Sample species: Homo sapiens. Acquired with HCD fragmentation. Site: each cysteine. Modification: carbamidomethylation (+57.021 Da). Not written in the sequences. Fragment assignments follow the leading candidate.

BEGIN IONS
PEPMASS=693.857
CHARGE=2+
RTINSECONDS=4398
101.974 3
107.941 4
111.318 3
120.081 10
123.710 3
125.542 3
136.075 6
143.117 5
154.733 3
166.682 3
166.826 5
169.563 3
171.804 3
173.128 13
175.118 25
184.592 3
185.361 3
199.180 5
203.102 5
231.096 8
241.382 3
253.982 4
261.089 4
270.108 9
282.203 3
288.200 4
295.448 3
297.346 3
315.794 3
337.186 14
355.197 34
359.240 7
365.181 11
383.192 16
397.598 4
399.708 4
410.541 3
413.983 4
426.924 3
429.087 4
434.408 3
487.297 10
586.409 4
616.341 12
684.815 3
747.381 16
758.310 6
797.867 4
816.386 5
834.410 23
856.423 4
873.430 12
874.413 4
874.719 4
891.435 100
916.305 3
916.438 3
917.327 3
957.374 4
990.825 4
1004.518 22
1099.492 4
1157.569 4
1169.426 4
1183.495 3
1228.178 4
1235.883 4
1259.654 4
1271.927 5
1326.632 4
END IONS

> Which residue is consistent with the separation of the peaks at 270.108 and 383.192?
The difference is 113.084, which corresponds to leucine or isoleucine (L/I), residue mass 113.084.

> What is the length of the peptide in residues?
Residue count: 13.

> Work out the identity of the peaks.
y1 (175.118); y2 (288.200); y3 (359.240); y4 (487.297); y5 (616.341); y6 (747.381); y7 (834.410); y8 (891.435); y9 (1004.518); b3 (270.108); b4 (383.192); y8-H2O (873.430); y8-NH3 (874.413); b4-H2O (365.181); a4 (355.197); ME internal (261.089)

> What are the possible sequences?
(-17.03)-QASLLGSMEQALR
Certainty: secure, 99%

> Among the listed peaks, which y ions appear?
y1, y2, y3, y4, y5, y6, y7, y8 and y9.

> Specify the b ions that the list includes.
b3 and b4.

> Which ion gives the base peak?
m/z 891.435 represents y8, namely the last 8 residues (GSMEQALR), charge 1+.

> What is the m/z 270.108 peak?
Peak at m/z 270.108, assigned b3: the first 3 residues (QAS), charge 1+.